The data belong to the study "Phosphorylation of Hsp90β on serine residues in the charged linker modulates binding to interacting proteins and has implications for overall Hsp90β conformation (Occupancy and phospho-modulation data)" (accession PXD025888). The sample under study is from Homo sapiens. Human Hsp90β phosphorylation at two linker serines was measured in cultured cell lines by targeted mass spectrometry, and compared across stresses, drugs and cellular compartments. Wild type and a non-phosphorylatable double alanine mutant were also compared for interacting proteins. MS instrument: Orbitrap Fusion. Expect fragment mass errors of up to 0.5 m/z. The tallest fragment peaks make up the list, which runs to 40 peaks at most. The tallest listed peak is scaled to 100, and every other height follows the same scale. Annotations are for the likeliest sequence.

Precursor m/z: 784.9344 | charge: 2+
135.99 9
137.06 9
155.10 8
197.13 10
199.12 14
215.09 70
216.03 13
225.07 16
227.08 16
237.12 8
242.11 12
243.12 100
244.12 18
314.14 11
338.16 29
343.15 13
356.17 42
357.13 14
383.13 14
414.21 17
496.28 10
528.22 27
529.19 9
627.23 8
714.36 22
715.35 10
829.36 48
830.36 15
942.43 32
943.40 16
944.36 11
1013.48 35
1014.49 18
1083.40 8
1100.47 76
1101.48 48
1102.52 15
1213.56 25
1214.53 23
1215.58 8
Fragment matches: y1 +K(+8) at 155.10; y2 +S at 242.11; y3 +T at 343.15; y4 +A at 414.21; y5 +N at 528.22; y7 +SV at 714.36; y8 +D at 829.36; y9 +I at 942.43; y10 +A at 1013.48; y11 +S at 1100.47; y12 +L at 1213.56; b2 +EL at 243.12; b3 +L at 356.17; y1-H2O at 137.06; y11-NH3 at 1083.40; b3-H2O at 338.16; a2 at 215.09; b2-H2O or y2-NH3 at 225.07; y6 or b6 at 627.23; b3 iso1 at 357.13; y5 iso1 at 529.19; y7 iso1 at 715.35; y8 iso1 at 830.36; y9 iso1 at 943.40; y10 iso1 at 1014.49; y11 iso1 at 1101.48; y12 iso1 at 1214.53
Best match: ELLLSAIDSVNATSK(+8)
ID confidence: 99%
Formula: C61[13C]6H117N15[15N]2O25 | Calculated mass: 1567.8549 Da | Error: -0.4 ppm | Matched intensity: 83% | Cleavages seen: 12 of 14 | Taxon: Homo sapiens | Precursor neutral mass: 1567.854 Da